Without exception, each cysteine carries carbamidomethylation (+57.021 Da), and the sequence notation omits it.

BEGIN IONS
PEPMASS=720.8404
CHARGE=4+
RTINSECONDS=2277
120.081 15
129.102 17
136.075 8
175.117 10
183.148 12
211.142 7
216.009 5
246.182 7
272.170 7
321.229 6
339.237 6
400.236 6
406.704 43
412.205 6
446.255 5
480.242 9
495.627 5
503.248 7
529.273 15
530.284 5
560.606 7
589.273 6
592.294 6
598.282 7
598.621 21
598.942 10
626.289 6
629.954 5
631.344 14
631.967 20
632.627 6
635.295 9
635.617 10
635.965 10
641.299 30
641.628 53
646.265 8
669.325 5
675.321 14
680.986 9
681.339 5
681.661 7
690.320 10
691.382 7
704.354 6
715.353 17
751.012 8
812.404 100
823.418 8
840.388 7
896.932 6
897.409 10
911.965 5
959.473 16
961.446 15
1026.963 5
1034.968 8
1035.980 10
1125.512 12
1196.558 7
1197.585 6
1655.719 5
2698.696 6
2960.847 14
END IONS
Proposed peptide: KPIYEPTAENGHFGHNEFPWEQPR, probability 90%
PTMs: none; Formula: C132H182N36O38; Monoisotopic mass: 2879.3416 Da; Error: -3.1 ppm; Share of listed intensity explained: 59%; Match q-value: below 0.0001; Protein's organism: Caenorhabditis elegans
Assigned peaks: 812.404 y6, 641.628 b17+++ isotope, 406.704 y6++, 641.299 b17+++, 715.353 y5, 959.473 y7, 529.273 y4, 120.081 Imm-F, 961.446 b17++, 631.344 b5, 183.148 int(PI-CO), 1125.512 y19++, 175.117 y1, 690.320 b18+++, 480.242 y7++, 136.075 Imm-Y, 1034.968 b18++, 211.142 int(PI), 503.248 int(PIYE), 598.282 b16+++, 272.170 y2, 339.237 b3, 400.236 y3, 592.294 b11-NH3++, 896.932 b16++, 321.229 b3-H2O, 669.325 b12++

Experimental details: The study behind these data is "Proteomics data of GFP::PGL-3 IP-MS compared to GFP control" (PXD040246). The sample was obtained from Caenorhabditis elegans. Immunoprecipitation-mass spectrometry was used to identify protein components of PGL granules in heat-stressed Caenorhabditis elegans embryos. GFP::PGL-3 was pulled down with GFP-Trap beads from extracts of embryos grown at 26 °C and compared with a GFP-only control pull-down. The proteins were cleaved with trypsin. Setup: Orbitrap Exploris 480, HCD.